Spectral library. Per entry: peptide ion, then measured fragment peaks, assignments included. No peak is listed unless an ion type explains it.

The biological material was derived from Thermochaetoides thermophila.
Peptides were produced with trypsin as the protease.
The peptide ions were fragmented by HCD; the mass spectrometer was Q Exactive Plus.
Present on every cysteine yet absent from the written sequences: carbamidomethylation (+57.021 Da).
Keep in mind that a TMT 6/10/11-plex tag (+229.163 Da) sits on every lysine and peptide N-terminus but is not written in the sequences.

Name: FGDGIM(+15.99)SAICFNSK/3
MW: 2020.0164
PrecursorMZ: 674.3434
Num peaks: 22
120.080 320 imm F
133.043 117 imm C(cam)
230.169 507 whole tag
376.275 609 y1
463.307 403 y2
549.285 165 b3
560.322 110 y3-NH3
577.350 596 y3
606.307 296 b4
691.396 179 a5
707.395 199 y4-NH3
719.393 999 b5
724.418 559 y4
866.425 169 b6
867.425 187 y5-NH3
884.448 737 y5
935.443 130 b7-H2O
953.459 149 b7
960.493 92 b8-CH4SO
997.531 285 y6
1024.494 375 b8
1137.573 130 b9
How sure: almost certain

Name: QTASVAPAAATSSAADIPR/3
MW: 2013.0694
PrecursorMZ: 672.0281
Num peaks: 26
141.102 82 internal AP-CO
169.097 171 internal AP
175.119 190 y1
230.170 313 whole tag
240.134 216 internal APA
255.145 61 y2-NH3
272.171 120 y2
311.170 103 internal APAA
385.255 205 y3
500.281 61 y4
530.313 65 b3
571.318 124 y5
599.334 128 b4-H2O
617.344 280 b4
642.356 114 y6
688.417 66 a5
698.402 81 b5-H2O
716.413 441 b5
729.388 210 y7
787.450 999 b6
816.419 276 y8
955.539 92 b8
988.503 207 y10
1059.540 144 y11
1130.578 70 y12
1227.629 108 y13
How sure: almost certain